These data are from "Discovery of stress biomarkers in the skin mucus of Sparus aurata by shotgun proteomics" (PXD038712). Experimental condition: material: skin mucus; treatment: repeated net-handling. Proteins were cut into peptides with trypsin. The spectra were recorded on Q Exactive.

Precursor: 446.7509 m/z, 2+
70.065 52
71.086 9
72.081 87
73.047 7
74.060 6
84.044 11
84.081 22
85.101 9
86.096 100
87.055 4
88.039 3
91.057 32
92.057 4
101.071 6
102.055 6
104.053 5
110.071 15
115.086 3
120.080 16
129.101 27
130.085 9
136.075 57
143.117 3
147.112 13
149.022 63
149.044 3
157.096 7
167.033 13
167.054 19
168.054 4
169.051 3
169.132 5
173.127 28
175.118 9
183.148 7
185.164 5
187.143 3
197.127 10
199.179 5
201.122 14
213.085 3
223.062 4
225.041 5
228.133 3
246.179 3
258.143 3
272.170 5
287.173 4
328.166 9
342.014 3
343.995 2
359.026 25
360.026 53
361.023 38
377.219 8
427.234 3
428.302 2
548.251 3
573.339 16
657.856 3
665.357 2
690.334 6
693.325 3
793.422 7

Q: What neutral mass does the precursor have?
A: 891.487 Da, where the mass equals 2 times (m/z − 1.00728).

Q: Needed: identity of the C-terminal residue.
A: Lysine, i.e. K.

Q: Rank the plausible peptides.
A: VGYPVMVK (99%)

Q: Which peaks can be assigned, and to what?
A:
ion	m/z
imm(P)	70.065
imm(V)	72.081
imm(K-17)	84.081
imm(M)	104.053
a2	129.101
y1-17	130.085
imm(Y)	136.075
y1	147.112
b2	157.096
y2	246.179
y5^2+	287.173
internal PVM	328.166
y3	377.219
internal PVMV	427.234
y5	573.339
y7	793.422

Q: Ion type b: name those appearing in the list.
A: b2.